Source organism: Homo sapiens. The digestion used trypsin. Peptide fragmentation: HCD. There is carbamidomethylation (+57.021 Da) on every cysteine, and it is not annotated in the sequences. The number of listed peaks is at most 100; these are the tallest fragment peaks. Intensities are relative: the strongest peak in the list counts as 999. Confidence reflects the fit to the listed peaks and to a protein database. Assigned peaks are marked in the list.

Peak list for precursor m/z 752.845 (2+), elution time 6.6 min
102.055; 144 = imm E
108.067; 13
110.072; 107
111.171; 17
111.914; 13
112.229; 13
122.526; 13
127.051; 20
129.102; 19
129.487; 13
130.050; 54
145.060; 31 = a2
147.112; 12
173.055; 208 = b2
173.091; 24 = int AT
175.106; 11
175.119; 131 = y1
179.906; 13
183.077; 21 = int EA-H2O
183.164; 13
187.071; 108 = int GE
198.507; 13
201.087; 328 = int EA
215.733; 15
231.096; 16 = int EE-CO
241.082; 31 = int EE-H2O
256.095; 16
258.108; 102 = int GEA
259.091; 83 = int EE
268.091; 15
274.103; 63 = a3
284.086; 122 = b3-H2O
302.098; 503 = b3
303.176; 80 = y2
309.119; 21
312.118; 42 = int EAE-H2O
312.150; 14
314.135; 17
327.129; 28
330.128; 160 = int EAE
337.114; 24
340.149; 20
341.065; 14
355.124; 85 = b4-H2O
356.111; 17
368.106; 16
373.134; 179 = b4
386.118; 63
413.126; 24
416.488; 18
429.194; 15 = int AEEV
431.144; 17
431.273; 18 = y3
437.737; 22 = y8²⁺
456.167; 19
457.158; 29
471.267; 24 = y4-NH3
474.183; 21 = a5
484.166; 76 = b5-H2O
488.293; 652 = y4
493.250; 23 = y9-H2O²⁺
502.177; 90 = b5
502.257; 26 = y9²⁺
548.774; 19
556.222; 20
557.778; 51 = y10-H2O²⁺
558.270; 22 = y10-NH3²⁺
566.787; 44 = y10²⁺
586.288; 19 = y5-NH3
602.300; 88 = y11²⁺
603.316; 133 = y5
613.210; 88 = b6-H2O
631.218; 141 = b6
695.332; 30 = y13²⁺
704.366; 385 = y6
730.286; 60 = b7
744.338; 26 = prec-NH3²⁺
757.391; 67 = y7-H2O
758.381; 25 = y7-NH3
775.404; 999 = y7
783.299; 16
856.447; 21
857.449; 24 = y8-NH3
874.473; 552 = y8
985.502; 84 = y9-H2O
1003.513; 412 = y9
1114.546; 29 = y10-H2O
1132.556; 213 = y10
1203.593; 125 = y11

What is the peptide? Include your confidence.
DGEAEEVATN[Deamidated]GKQR [99%]

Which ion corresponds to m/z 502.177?
The ion at m/z 502.177 is b5, corresponding to the first 5 residues (DGEAE), charge 1+.

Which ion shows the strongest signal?
The peak at m/z 775.404 is the ion y7, which here means the last 7 residues (ATNGKQR), charge 1+.

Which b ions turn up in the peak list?
b2, b3, b4, b5, b6 and b7.

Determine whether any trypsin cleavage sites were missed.
Missed sites: 1, after K12.